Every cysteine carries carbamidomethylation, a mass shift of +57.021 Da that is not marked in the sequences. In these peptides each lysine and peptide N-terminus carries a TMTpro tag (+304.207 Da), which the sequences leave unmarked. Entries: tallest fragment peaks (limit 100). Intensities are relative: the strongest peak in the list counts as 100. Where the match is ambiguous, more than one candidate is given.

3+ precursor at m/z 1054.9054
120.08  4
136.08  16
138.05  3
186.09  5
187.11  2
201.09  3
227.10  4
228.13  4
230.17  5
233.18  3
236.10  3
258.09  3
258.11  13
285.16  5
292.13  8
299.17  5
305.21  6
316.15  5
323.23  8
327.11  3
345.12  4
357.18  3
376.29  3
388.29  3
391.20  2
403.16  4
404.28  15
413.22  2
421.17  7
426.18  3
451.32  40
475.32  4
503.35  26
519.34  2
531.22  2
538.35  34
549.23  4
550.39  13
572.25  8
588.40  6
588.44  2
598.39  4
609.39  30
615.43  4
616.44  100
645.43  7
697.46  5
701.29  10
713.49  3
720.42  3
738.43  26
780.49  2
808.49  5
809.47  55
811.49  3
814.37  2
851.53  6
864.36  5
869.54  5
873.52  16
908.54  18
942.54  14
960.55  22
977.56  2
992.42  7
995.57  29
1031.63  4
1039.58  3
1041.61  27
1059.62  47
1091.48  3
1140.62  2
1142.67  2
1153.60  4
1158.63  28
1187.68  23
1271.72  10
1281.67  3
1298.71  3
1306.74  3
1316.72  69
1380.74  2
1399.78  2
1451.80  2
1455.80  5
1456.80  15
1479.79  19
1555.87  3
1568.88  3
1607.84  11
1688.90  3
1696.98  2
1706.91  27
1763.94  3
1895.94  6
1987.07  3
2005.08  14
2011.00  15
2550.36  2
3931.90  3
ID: VVLPCSVQEYQVGQLYSVAEASK [99%]
Error: +0.5 ppm; Backbone bonds with an ion: 22 of 22; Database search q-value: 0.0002; Species: Rattus norvegicus; Neutral mass: 3161.694 Da; Residues whose order the peaks leave open: none
Assignments:
ion	m/z
immonium Y	136.08
internal GQ	186.09
internal SV	187.11
internal AE	201.09
internal VQ	228.13
internal PC	258.09
internal QE	258.11
internal QVG	285.16
internal YQ	292.13
internal GQL	299.17
cleaved tag	305.21
internal PCS-H2O	327.11
internal PCS	345.12
internal VQE	357.18
a1+	376.29
internal YQV	391.20
internal QEY-H2O	403.16
b1+	404.28
internal QVGQ	413.22
internal QEY	421.17
y1+	451.32
b2+	503.35
y2+	538.35
internal QEYQ	549.23
internal PCSVQ	572.25
a3+	588.44
y3+	609.39
b3+	616.44
internal PCSVQE	701.29
b4+	713.49
y4-H2O+	720.42
y4+	738.43
y5+	809.47
b5+	873.52
y6+	908.54
b6-H2O+	942.54
b6+	960.55
y7-H2O+	977.56
y7+	995.57
a7+	1031.63
b7-H2O+	1041.61
b7+	1059.62
y8-H2O+	1140.62
y8+	1158.63
b8+	1187.68
y9+	1271.72
b9-H2O+	1298.71
b9+	1316.72
y10+	1399.78
a10+	1451.80
y11+	1456.80
b10+	1479.79
y12+	1555.87
b11+	1607.84
b12-H2O+	1688.90
b12+	1706.91
b13+	1763.94
b15-H2O+	1987.07
b15+	2005.08

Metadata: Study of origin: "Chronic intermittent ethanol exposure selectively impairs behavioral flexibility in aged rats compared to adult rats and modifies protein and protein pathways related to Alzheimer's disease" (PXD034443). The sample originates from Rattus norvegicus. Experimental condition: material: hippocampus; time: aged (70 weeks old at start); tmt mix: ethanol gavage and water gavage rats; fraction: 8. Peptides were produced with trypsin as the protease. The instrument was Q Exactive HF.